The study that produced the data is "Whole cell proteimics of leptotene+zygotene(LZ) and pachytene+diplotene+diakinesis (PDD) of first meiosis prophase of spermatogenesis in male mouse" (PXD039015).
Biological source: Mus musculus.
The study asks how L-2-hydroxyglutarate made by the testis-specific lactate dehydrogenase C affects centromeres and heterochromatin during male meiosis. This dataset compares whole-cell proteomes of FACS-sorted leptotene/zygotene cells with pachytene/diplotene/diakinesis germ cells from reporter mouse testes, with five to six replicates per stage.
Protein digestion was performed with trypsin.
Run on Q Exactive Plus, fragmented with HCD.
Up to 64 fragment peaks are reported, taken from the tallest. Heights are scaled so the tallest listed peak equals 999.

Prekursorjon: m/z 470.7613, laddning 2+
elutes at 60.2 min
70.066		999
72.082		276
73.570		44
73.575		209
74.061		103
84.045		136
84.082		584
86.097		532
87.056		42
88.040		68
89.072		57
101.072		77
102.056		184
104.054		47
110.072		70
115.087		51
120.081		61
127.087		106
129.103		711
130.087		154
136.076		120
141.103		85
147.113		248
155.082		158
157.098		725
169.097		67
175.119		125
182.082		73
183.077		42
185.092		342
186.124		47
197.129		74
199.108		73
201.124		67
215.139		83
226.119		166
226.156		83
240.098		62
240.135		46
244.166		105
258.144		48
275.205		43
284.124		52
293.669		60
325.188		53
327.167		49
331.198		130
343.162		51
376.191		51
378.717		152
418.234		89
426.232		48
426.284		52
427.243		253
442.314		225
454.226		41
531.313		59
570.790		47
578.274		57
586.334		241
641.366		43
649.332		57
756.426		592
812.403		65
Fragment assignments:
m/z 147.113: y(1)+
m/z 331.198: y(3)+
m/z 418.234: y(4)+
m/z 531.313: y(5)+
m/z 756.426: y(7)+
m/z 378.717: y(7)++
m/z 427.243: y(8)++
m/z 185.092: b(2)+
m/z 129.103: y(1)-H2O+
m/z 130.087: y(1)-NH3+
m/z 641.366: y(6)-H2O+
m/z 157.098: a(2)+
m/z 201.124: int(IS)
m/z 226.119: int(PQ)
m/z 426.232: int(PQIS)
m/z 70.066: immonium P
m/z 84.045: immonium Q-NH3
m/z 84.082: immonium K-NH3
m/z 86.097: immonium L/I
m/z 101.072: immonium Q
Possible sequences:
1. SPPQISPSK: 98%
Mods: none; Elemental formula: C41H69N11O14; Precursor error: +5.8 ppm; Cleavages seen: 6 of 8; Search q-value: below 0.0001; Protein: BCAS3 microtubule associated cell migration factor (Bcas3, Q8CCN5); Taxon: Mus musculus; Precursor neutral mass: 939.508 Da; Residues the ladder does not order: P3-Q4, P7-S8